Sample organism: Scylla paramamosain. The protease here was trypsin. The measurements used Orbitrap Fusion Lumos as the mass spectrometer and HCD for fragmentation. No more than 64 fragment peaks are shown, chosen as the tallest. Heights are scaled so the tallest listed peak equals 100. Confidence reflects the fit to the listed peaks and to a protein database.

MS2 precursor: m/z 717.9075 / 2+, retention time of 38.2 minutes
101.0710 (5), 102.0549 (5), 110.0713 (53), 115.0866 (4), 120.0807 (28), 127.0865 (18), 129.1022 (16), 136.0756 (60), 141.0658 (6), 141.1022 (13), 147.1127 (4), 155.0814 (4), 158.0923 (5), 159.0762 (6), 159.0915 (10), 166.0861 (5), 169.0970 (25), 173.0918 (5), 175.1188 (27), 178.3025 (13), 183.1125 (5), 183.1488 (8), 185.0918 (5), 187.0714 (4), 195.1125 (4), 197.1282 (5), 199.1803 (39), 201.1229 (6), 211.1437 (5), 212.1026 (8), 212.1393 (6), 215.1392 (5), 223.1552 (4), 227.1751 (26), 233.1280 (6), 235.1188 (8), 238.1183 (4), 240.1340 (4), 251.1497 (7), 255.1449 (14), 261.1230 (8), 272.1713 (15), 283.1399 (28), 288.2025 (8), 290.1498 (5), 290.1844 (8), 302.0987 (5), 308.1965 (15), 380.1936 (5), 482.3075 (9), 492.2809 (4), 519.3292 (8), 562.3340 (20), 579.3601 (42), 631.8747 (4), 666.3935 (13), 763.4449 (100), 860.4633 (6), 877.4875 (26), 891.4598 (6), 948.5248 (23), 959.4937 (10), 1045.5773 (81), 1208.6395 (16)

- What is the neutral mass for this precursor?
  It comes to 1433.800 Da, via (m/z − 1.00728) × 2.

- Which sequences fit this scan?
  ILYPANPSPPIPR
Chance of being right: 99%

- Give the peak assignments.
  136.0756 (immonium Y); 141.1022 (int. PA-CO); 158.0923 (y1-NH3); 169.0970 (int. PA); 175.1188 (y1); 183.1488 (int. PI-CO); 185.0918 (int. PS); 195.1125 (int. PP); 199.1803 (a2); 211.1437 (int. PI); 212.1026 (int. NP); 227.1751 (b2); 233.1280 (int. YP-CO); 255.1449 (y2-NH3); 261.1230 (int. YP); 272.1713 (y2); 283.1399 (int. PAN); 308.1965 (int. PPI); 380.1936 (int. PANP); 482.3075 (y4); 492.2809 (int. PSPPI); 562.3340 (y5-NH3); 579.3601 (y5); 666.3935 (y6); 763.4449 (y7); 860.4633 (y8-NH3); 877.4875 (y8); 948.5248 (y9); 1045.5773 (y10); 1208.6395 (y11)

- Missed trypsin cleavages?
  Missed cleavages: none.

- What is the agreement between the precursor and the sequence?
  By calculation the m/z is 717.9088, which means an error of -1.8 ppm.

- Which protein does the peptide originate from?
  superoxide dismutase (O3P69_010509, A0AAW0TTE9), residues 159 to 171.

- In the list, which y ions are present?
  y1, y2, y4, y5, y6, y7, y8, y9, y10 and y11.